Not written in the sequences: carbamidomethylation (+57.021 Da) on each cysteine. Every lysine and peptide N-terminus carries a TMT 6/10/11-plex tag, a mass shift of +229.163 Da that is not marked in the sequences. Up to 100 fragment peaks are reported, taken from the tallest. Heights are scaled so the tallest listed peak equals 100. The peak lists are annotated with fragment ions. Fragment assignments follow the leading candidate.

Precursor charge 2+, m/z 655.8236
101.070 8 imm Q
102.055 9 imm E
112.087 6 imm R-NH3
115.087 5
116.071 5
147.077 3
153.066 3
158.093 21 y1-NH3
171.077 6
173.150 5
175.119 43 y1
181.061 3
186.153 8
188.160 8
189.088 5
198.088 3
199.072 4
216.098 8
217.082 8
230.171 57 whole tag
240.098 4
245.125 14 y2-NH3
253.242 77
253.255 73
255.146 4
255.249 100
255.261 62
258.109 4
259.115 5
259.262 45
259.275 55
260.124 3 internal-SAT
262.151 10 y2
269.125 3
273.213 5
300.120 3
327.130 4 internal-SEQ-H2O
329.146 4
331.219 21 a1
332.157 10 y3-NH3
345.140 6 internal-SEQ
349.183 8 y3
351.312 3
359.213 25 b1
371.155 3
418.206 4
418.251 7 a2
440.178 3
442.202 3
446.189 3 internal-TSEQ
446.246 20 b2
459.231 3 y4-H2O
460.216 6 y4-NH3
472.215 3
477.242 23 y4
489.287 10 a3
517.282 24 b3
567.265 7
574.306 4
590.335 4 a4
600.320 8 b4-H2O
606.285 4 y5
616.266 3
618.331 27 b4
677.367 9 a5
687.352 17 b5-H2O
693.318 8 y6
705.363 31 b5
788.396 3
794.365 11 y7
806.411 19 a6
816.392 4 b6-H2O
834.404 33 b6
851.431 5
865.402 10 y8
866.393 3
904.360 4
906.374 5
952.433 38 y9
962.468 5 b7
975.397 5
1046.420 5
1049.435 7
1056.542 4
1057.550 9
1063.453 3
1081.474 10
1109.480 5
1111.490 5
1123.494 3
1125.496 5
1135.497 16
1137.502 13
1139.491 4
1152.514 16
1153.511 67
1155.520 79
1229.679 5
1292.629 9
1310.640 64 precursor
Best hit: ESATSEQSSR
Reliability: 99%
Mods: only the fixed ones
Precursor error: +1.0 ppm
Bond coverage: 9 of 9
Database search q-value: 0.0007

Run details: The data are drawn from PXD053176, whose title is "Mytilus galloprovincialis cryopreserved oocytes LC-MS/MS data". The biological source of the sample is Mytilus galloprovincialis. Conditions of this sample: material: oocytes; multiplexed conditions: seawater control, DMSO 1.5 M, ethylene glycol 1.5 M, each cryoprotectant with flash freezing or monitored slow freezing; fraction: 1. The proteins underwent trypsin digestion. Recorded on LTQ Orbitrap Elite.